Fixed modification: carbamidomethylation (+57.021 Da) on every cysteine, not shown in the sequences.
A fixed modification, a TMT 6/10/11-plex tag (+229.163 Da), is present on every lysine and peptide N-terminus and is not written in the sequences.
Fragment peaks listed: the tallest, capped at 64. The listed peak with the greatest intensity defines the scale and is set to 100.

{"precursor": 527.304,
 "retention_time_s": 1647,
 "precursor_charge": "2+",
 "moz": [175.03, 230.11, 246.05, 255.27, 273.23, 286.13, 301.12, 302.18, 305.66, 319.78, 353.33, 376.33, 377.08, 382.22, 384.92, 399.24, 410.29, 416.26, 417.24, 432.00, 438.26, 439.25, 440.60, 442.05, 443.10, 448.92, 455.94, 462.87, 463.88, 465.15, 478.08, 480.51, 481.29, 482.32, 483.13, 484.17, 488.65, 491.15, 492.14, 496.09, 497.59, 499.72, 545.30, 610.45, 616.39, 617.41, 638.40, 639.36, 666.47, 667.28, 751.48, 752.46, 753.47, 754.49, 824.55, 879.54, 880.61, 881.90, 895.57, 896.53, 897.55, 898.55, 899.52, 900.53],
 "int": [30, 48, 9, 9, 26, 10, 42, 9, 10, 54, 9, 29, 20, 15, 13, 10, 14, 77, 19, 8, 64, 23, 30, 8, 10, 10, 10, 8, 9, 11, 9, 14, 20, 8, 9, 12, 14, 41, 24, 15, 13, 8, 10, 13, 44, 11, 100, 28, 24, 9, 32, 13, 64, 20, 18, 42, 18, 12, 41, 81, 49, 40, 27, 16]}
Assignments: 175.03 = y1, 273.23 = a1, 301.12 = b1, 319.78 = b4++, 399.24 = y3-NH3, 410.29 = a2, 416.26 = y3, 417.24 = y3 M+1, 438.26 = b2, 439.25 = b2 M+1, 481.29 = a3, 545.30 = y4, 616.39 = y5, 617.41 = y5 M+1, 638.40 = b4, 639.36 = b4 M+1, 751.48 = b5, 752.46 = b5 M+1, 753.47 = y6, 754.49 = y6 M+1, 879.54 = b6, 880.61 = b6 M+1
First choice: AHAELQR
Confidence: 0.98
Modified residues: only the fixed ones
Intensity explained: 49%
Bonds covered: 6 of 6
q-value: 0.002
Order not fixed by the main ion series: none

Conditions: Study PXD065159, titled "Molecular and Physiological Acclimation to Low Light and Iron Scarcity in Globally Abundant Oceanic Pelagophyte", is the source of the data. Organism: Pelagomonas calceolata. Proteolysis: trypsin. The instrument in this experiment was LTQ Orbitrap Velos; ions were fragmented by CID. Low-resolution MS/MS; allow 0.5 m/z on fragment masses.